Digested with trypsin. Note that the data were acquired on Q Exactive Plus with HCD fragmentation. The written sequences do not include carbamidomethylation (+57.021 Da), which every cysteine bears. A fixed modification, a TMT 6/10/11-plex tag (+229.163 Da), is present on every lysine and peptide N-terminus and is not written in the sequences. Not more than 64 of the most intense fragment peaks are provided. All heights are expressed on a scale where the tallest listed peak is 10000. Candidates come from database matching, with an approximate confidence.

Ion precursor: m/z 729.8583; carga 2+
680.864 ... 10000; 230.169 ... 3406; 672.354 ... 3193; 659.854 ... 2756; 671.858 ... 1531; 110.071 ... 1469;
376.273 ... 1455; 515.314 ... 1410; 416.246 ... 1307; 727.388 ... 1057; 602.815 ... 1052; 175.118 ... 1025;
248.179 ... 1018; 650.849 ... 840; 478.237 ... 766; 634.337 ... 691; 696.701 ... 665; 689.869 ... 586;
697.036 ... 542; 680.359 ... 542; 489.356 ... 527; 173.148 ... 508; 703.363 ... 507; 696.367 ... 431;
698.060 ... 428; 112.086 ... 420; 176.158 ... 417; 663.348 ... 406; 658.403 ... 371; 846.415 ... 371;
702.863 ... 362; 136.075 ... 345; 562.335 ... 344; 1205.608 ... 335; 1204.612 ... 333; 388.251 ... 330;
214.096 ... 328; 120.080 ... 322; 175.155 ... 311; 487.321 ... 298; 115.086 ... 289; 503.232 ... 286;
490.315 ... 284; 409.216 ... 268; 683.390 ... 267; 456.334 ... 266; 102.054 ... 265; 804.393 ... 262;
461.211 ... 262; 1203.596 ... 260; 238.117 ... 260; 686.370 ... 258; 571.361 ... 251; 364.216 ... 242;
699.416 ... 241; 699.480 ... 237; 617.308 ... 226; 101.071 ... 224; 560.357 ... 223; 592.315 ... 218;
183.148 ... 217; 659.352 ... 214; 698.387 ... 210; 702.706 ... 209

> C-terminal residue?
It is arginine (R).

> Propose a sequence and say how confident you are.
WVPDRS[Phospho]FSR
How sure: 95%
Also possible: WVPDRSFS[Phospho]R, 5%

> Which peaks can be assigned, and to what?
175.118 [y1], 409.216 [y3], 416.246 [b1], 515.314 [b2], 727.388 [b4], 478.237 [y4-H3PO4], 634.337 [y5-H3PO4], 846.415 [y7-H3PO4], 388.251 [a1], 487.321 [a2], 680.864 [precursor-H3PO4(2+)], 112.086 [imm R-NH3], 120.080 [imm F], 230.169 [whole tag]

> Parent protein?
Adenylate cyclase type 6 (adcy6a, A0A8M6Z3Y2), residues 611 to 619; it is shared, with other genes numbering 1.

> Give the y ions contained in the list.
y1 and y3.